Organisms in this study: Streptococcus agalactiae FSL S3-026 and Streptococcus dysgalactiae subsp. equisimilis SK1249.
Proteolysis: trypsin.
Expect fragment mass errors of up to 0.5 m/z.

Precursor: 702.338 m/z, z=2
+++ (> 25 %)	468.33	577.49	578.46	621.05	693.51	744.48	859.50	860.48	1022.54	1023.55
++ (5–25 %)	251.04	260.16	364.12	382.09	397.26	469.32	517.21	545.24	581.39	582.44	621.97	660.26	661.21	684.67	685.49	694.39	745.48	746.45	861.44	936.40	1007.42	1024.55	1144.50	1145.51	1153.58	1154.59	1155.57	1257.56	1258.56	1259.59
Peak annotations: 260.16 y2, 397.26 y3, 468.33 y4, 581.39 y5, 744.48 y6, 859.50 y7, 1022.54 y8, 1153.58 y9, 577.49 y9 2+, 621.05 y10 2+, 251.04 b2, 382.09 b3, 545.24 b4, 660.26 b5, 936.40 b7, 1007.42 b8, 1144.50 b9, 1257.56 b10, 364.12 b3-H2O, 517.21 a4, 693.51 precursor-H2O 2+, 469.32 y4 isotope, 582.44 y5 isotope, 661.21 b5 isotope, 745.48 y6 isotope, 860.48 y7 isotope, 1023.55 y8 isotope, 1145.51 b9 isotope, 1154.59 y9 isotope, 1258.56 b10 isotope
Peptide: YSMYDYLAHIK
Confidence in the match: confident
Modifications: none
Molecular formula: C66H94N14O18S
Theoretical neutral mass: 1402.6591 Da
Bond coverage: 10 of 10
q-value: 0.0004
Protein match: Glucosaminidase domain-containing protein (lytG, R4Z8D7)
Protein positions: 126-136
Species: Streptococcus agalactiae
Order not shown by the fragments: none